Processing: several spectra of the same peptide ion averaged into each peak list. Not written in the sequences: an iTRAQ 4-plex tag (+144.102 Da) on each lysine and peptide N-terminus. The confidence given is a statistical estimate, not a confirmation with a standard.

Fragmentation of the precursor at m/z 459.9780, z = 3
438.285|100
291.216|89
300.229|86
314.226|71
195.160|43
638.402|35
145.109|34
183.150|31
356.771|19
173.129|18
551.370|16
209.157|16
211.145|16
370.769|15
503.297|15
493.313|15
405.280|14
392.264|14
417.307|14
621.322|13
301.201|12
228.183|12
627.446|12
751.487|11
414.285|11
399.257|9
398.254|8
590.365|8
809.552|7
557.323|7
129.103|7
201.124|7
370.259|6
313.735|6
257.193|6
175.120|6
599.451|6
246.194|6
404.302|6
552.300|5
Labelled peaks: 291.216 = y1, 438.285 = y2, 551.370 = y3, 638.402 = y4, 751.487 = y5, 417.307 = b1, 209.157 = b1(2+), 627.446 = b3, 314.226 = b3(2+), 370.769 = b4(2+), 414.285 = b5(2+), 809.552 = b5-H2O, 405.280 = b5-H2O(2+), 599.451 = a3, 173.129 = internal LS-CO, 183.150 = internal PL-CO, 201.124 = internal LS, 211.145 = internal PL, 145.109 = cleaved tag
Match: KPLLSIFK (very strong)
Chemical formula: C59[13C]9H116N13[15N]3O13; Share of listed intensity explained: 63%; Cleavages seen: 6 of 7; Order not shown by the fragments: P2-L3

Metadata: The origin of the sample is Plasmodium falciparum. Spectra were acquired by HCD fragmentation.